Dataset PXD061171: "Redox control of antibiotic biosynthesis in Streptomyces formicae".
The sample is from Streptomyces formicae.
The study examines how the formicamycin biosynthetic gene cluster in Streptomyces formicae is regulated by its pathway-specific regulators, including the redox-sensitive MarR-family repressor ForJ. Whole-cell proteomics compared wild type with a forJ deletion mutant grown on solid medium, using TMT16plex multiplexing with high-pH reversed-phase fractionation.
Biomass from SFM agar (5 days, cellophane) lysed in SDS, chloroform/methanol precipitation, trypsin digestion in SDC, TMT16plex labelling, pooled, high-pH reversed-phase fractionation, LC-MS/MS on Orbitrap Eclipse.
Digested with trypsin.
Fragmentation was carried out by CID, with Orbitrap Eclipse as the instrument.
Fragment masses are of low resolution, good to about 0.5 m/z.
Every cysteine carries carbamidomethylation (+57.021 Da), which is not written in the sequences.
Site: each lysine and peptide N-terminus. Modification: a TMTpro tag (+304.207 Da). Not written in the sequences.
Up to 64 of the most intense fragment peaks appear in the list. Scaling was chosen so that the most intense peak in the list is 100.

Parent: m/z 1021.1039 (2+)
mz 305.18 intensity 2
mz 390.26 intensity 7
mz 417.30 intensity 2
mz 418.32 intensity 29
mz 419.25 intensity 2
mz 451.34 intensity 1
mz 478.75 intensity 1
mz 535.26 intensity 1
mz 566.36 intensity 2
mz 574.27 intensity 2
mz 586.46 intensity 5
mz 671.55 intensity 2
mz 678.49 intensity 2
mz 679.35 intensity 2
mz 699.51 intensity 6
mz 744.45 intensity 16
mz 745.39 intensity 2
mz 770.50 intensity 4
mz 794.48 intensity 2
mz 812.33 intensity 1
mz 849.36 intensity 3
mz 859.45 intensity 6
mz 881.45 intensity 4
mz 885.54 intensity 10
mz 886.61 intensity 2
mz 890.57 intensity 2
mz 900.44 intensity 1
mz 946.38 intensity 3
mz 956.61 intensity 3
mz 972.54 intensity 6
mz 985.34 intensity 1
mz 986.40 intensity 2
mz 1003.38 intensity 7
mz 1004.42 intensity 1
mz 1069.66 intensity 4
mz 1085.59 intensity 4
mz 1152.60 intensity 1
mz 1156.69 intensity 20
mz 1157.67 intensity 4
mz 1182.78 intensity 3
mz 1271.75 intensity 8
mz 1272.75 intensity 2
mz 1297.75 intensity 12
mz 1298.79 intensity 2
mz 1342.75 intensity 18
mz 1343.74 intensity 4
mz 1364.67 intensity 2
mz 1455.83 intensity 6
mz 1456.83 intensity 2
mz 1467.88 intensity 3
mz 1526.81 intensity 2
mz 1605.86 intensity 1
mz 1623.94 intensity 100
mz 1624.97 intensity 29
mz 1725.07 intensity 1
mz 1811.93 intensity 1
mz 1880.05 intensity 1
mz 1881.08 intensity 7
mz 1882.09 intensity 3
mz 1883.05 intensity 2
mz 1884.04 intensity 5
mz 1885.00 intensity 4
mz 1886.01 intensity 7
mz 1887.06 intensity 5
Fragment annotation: a1+ = 390.26; b1+ = 418.32; b1+ iso1 = 419.25; y6+ = 574.27; b3+ = 586.46; b4+ = 699.51; y8+ = 744.45; y8+ iso1 = 745.39; b5+ = 770.50; y9+ = 859.45; b6+ = 885.54; b6+ iso1 = 886.61; b7+ = 956.61; y10+ = 972.54; b8+ = 1069.66; y11+ = 1085.59; y12+ = 1156.69; y12+ iso1 = 1157.67; b9+ = 1182.78; y13+ = 1271.75; y13+ iso1 = 1272.75; b10+ = 1297.75; b10+ iso1 = 1298.79; y14+ = 1342.75; y14+ iso1 = 1343.74; y15+ = 1455.83; y15+ iso1 = 1456.83; b12+ = 1467.88; y17+ = 1623.94; y17+ iso1 = 1624.97; b15+ = 1725.07
Hits:
#1 LPAIADALLDAVSAVAAR: near certain
Precursor mass error: +1.4 ppm
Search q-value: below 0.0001
Residues whose order the peaks leave open: P2-A3, A11-V12, S13-V15, A16-R18